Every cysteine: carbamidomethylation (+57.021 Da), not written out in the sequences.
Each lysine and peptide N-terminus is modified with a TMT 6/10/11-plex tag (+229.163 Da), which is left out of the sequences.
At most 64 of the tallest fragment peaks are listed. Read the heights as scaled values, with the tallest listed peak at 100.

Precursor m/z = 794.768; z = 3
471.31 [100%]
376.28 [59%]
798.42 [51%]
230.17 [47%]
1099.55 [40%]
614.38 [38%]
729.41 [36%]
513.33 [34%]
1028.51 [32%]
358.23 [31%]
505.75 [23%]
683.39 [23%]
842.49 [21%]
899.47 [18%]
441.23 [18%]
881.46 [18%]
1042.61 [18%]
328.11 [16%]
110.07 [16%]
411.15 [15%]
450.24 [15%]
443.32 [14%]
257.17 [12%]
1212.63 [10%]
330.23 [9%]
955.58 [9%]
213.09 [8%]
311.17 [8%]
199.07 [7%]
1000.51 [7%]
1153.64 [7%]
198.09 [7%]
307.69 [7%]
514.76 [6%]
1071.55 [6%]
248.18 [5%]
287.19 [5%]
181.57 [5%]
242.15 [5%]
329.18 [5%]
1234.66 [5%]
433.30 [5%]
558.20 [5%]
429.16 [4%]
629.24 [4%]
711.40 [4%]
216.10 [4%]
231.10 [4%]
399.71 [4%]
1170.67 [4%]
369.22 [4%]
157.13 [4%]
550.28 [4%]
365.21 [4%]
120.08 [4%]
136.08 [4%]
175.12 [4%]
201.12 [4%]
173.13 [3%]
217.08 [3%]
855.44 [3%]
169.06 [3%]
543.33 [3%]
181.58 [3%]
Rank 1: GALPDDTEALQSLIDTHK
Est. probability: 99%
Mods: only the fixed ones; Formula: C98[13C]8H174N24[15N]2O35; Protein's organism: Mus musculus; Order not fixed by the main ion series: P4-D5
Matched peaks: 110.07 imm(H), 173.13 internal SL-CO, 198.09 internal QS-H2O, 199.07 internal DT-H2O, 201.12 internal SL, 213.09 internal PD, 216.10 internal QS, 217.08 internal DT, 230.17 cleaved tag, 231.10 internal TE, 242.15 internal LQ, 257.17 y2 2+, 287.19 b1, 307.69 y3 2+, 311.17 internal LQS-H2O, 328.11 internal PDD, 329.18 internal LQS, 330.23 a2, 358.23 b2, 365.21 y4 2+, 376.28 y1, 429.16 internal PDDT, 443.32 a3, 471.31 b3, 513.33 y2, 558.20 internal PDDTE, 614.38 y3, 629.24 internal PDDTEA, 683.39 b5, 711.40 y4-H2O, 729.41 y4, 798.42 b6, 842.49 y5, 881.46 b7-H2O, 899.47 b7, 955.58 y6, 1000.51 a8, 1028.51 b8, 1042.61 y7, 1071.55 a9, 1099.55 b9, 1153.64 y8-NH3, 1170.67 y8, 1212.63 b10

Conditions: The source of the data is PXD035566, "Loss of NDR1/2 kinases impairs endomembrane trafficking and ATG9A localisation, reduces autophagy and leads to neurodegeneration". Species sampled: Mus musculus. The sample: strain: C57BL/6J background; material: hippocampus; time: postnatal day 20; extract: total proteome (phospho-enrichment flow-through), high-pH reversed-phase fraction; tmt mix: 5 control and 5 Ndr1/2 double knockout hippocampi; fraction: high-pH fraction 4. Digestion of the proteins employed trypsin. Mass spectrometer Orbitrap Eclipse, fragmentation HCD.